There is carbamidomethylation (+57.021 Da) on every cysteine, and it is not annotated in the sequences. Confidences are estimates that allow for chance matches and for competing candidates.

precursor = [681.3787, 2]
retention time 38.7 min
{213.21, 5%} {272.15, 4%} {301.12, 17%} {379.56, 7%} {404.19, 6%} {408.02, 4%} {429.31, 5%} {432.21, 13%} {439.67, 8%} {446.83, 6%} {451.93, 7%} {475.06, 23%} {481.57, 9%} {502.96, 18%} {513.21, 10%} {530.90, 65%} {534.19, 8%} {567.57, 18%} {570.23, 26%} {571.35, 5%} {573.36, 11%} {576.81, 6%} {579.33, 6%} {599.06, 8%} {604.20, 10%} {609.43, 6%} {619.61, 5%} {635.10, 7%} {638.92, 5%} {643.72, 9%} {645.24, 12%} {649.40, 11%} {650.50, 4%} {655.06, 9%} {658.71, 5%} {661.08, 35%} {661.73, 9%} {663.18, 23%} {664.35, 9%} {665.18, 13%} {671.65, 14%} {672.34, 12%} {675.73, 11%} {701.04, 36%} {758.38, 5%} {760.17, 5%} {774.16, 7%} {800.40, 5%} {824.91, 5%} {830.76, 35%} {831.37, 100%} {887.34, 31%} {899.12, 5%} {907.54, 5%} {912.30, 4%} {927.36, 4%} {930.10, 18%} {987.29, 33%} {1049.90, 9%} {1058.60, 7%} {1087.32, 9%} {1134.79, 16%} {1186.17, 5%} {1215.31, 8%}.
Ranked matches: {"GGLFGVGIGESIQK": 0.99}
Modified residues: none | Calculated monoisotopic mass: 1360.7351 Da | Precursor mass error: +5.7 ppm | Bonds covered: 10 of 13 | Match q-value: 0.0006 | Protein match: Probable peptidoglycan glycosyltransferase FtsW (C8U37_101228, A0A2T5IRD8) | Position in protein: 258-271 | Order taken from the database: G1-L3, S11-I12
Explained peaks: 404.19 [a5]; 432.21 [b5]; 475.06 [y4]; 502.96 [a6]; 513.21 [b6-H2O]; 530.90 [b6]; 567.57 [y11(2+)]; 570.23 [b7-H2O]; 571.35 [b7-H2O isotope]; 604.20 [y5]; 661.08 [y6]; 672.34 [parent-H2O(2+)]; 701.04 [b8]; 758.38 [b9]; 774.16 [y7]; 831.37 [y8]; 887.34 [b10]; 912.30 [y9-H2O]; 930.10 [y9]; 987.29 [y10]; 1087.32 [b12]; 1215.31 [b13]

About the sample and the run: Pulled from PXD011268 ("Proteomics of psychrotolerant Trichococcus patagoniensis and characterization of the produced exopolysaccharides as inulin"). The sample is from Trichococcus patagoniensis. Cleaved with trypsin. MS/MS on LTQ Orbitrap, fragmentation by CID. Fragment masses are of low resolution, good to about 0.5 m/z.